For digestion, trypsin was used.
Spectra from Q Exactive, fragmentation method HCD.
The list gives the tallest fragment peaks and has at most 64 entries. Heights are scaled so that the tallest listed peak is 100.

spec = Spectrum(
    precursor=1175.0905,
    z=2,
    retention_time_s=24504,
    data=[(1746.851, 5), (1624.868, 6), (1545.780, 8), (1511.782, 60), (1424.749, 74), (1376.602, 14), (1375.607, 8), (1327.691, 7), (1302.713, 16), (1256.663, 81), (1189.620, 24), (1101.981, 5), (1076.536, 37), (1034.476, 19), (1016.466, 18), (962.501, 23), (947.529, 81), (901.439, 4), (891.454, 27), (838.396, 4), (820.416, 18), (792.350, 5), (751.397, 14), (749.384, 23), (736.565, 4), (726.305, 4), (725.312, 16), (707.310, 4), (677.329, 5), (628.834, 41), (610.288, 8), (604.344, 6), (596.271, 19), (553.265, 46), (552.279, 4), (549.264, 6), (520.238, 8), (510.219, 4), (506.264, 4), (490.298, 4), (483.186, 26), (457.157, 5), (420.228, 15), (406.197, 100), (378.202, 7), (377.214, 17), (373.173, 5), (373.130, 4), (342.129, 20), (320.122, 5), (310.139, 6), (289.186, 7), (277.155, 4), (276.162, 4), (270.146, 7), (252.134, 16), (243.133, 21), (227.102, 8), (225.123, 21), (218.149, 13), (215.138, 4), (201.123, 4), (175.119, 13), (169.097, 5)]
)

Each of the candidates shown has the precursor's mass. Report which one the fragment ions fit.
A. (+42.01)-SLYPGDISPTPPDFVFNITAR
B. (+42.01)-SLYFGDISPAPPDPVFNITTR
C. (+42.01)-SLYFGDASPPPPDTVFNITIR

Result: B, (+42.01)-SLYFGDISPAPPDPVFNITTR. Match counts for b and y ions: 3 for A, 17 for B and 7 for C.

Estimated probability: 0.99
Fragment assignments: y1+ 175.119 | y3+ 377.214 | y4+ 490.298 | y5+ 604.344 | y8+ 947.529 | y11+ 1256.663 | y11++ 628.834 | y12+ 1327.691 | y13+ 1424.749 | y14+ 1511.782 | y15+ 1624.868 | b2+ 243.133 | b3+ 406.197 | b4+ 553.265 | b5+ 610.288 | b6+ 725.312 | b7+ 838.396 | b2-H2O+ 225.123 | a2+ 215.138 | a3+ 378.202 | internal PA 169.097 | internal IS 201.123 | internal LY 277.155 | internal PPD 310.139 | internal FGD 320.122 | internal GDIS 373.173 | internal YFGD 483.186